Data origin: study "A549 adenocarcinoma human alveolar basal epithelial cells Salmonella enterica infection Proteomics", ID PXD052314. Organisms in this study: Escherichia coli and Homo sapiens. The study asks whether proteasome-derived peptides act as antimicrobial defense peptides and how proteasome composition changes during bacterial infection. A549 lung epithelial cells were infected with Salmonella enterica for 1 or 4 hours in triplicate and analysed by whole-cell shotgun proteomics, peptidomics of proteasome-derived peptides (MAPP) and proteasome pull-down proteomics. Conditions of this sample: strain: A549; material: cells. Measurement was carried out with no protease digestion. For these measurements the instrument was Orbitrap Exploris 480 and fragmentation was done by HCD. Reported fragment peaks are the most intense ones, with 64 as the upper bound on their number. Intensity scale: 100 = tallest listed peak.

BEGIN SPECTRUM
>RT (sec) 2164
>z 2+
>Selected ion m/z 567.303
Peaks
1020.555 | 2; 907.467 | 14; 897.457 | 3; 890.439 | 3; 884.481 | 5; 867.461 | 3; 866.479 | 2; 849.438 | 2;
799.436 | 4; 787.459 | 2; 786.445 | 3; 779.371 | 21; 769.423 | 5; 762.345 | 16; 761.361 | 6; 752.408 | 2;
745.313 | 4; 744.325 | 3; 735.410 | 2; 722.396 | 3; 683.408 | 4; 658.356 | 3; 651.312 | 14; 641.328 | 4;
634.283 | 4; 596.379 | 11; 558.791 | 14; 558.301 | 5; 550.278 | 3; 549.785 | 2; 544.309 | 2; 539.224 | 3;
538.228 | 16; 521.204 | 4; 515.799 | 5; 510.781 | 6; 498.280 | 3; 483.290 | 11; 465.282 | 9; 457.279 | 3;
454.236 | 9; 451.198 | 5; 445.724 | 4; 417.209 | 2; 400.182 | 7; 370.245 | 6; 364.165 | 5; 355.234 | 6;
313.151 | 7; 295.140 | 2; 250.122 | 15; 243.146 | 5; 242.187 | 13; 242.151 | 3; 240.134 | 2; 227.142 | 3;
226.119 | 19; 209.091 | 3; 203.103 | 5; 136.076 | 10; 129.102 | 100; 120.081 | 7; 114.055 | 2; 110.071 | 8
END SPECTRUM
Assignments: y2 250.122 | y3 364.165 | y4 451.198 | y5 538.228 | y6 651.312 | y7 779.371 | y8 907.467 | y8²⁺ 454.236 | y9 1020.555 | y9²⁺ 510.781 | b1 114.055 | b2 227.142 | b3 355.234 | b4 483.290 | b5 596.379 | b6 683.408 | b8 884.481 | y5-NH3 521.204 | y6-NH3 634.283 | y7-H2O 761.361 | y7-NH3 762.345 | y8-NH3 890.439 | y8-NH3²⁺ 445.724 | b4-H2O 465.282 | b8-H2O 866.479 | b8-NH3 867.461 | b9-NH3²⁺ 498.280 | precursor-H2O²⁺ 558.301 | precursor-NH3²⁺ 558.791 | QI internal 242.151 | LK internal 242.187 | NK internal 243.146 | LKQ internal 370.245 | SSNK internal 417.209 | KQIS internal 457.279
Top candidate: (ac)-ALKQISSNKC, probability 99%
Formula: C47H84N14O16S
Calculated monoisotopic mass: 1132.5910 Da
Intensity explained: 53%
Backbone bonds with an ion: 8 of 9
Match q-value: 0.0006
Organism: Homo sapiens